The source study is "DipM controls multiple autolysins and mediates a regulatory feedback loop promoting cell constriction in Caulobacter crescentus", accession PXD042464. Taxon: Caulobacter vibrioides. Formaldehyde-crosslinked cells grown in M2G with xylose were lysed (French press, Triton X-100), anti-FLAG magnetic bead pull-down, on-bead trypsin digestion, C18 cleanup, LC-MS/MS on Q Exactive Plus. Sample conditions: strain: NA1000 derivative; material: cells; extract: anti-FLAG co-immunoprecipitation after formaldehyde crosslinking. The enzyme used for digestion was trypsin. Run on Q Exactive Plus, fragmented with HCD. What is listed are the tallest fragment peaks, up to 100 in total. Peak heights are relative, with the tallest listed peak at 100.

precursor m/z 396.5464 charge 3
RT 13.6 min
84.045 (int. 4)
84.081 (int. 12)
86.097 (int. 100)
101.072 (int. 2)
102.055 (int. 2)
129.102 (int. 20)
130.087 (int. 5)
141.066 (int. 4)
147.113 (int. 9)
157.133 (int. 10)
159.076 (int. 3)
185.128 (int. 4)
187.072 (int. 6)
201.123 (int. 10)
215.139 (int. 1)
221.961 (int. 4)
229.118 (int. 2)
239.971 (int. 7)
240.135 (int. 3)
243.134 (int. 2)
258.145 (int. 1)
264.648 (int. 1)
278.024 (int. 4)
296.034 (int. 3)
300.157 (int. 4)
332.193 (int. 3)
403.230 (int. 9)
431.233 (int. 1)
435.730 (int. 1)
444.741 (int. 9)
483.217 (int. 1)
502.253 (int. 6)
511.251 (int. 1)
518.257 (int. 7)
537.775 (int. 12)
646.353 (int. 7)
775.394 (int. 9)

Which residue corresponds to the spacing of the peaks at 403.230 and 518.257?
It works out to 115.027, which fits aspartate (D) (residue mass 115.027).

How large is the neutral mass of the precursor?
Neutral mass = 3 × (m/z − 1.00728) = 1186.617 Da.

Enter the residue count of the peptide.
It has 11 residues.

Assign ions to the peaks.
m/z 147.113: y1 +K
m/z 332.193: y3 +GQ
m/z 403.230: y4 +A
m/z 518.257: y5 +D
m/z 646.353: y6 +K
m/z 775.394: y7 +E
m/z 444.741: y8++ +L
m/z 502.253: y9++ +D
m/z 537.775: y10++ +A
m/z 185.128: b2 +IA
m/z 300.157: b3 +D
m/z 129.102: y1-H2O
m/z 130.087: y1-NH3
m/z 258.145: y2-NH3
m/z 157.133: a2
m/z 159.076: internal AD-CO
m/z 187.072: internal AD
m/z 201.123: internal DL-CO
m/z 215.139: internal LE-CO
m/z 229.118: internal DL
m/z 243.134: internal LE
m/z 84.045: Imm-E-H2O
m/z 84.081: Imm-K-NH3
m/z 86.097: Imm-L/I
m/z 101.072: Imm-Q
m/z 102.055: Imm-E

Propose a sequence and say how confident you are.
1) IADLEKDAGQK [99%]

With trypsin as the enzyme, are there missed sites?
n = 1; after K6.